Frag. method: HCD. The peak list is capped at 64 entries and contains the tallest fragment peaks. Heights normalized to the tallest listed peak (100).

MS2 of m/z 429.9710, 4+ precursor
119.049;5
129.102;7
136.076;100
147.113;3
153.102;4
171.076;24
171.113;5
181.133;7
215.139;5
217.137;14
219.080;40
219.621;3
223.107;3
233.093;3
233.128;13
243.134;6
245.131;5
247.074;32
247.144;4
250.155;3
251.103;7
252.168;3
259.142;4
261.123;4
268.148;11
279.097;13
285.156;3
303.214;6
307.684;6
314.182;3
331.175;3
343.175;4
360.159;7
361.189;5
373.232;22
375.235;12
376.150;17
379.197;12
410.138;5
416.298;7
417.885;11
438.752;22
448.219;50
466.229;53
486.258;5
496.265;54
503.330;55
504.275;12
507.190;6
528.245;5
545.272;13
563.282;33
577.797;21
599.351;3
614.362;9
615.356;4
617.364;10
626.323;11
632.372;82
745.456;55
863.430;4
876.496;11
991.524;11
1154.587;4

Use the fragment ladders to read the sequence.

Neutral precursor mass: 1715.855 Da, from m/z 429.9710 at charge 4+.

y ions: C-terminus first, starting mass water plus a proton (19.018):
y1 147.113: +128.095 = K
y2 303.214: +156.101 = R
y3 416.298: +113.084 = L/I
y4 503.330: +87.032 = S
y5 632.372: +129.042 = E
y6 745.456: +113.084 = L/I
y7 876.496: +131.040 = M
y8 991.524: +115.028 = D
y9 1154.587: +163.063 = Y
Spacing between the final y ion and MH+: 562.28 = residues not identified by this step

Reading the b ions from the N-terminus, with a proton (1.007) as the start:
b? 379.197: +378.190 = residues not identified by this step
b? 466.229: +87.032 = S
b? 563.282: +97.053 = P

Partial sequence: {378.190}SPYDMLESLRK. Leu and Ile weigh the same, so both are written L.

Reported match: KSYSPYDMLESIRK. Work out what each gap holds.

378.190 = KSY (calculated 378.190)
The whole peptide comes to 1715.855 Da, against 1715.855 measured.

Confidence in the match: near certain
Ion assignments: {"147.113": "y1+", "303.214": "y2+", "416.298": "y3+", "503.330": "y4+", "252.168": "y4++", "632.372": "y5+", "745.456": "y6+", "373.232": "y6++", "876.496": "y7+", "438.752": "y7++", "991.524": "y8+", "496.265": "y8++", "331.175": "y8+++", "1154.587": "y9+", "577.797": "y9++", "626.323": "y10++", "417.885": "y10+++", "379.197": "b3+", "466.229": "b4+", "563.282": "b5+", "129.102": "y1-H2O+", "614.362": "y5-H2O+", "307.684": "y5-H2O++", "361.189": "b3-H2O+", "448.219": "b4-H2O+", "545.272": "b5-H2O+", "215.139": "LE-CO internal", "217.137": "ML-CO internal", "219.080": "DM-CO internal", "223.107": "SY-CO internal", "233.093": "SY-H2O internal", "233.128": "PY-CO internal", "243.134": "LE internal", "245.131": "ML internal", "247.074": "DM internal", "251.103": "SY internal", "261.123": "PY internal", "279.097": "YD internal", "360.159": "DML internal", "376.150": "PYD internal", "410.138": "YDM internal", "507.190": "PYDM internal", "136.076": "Imm-Y"}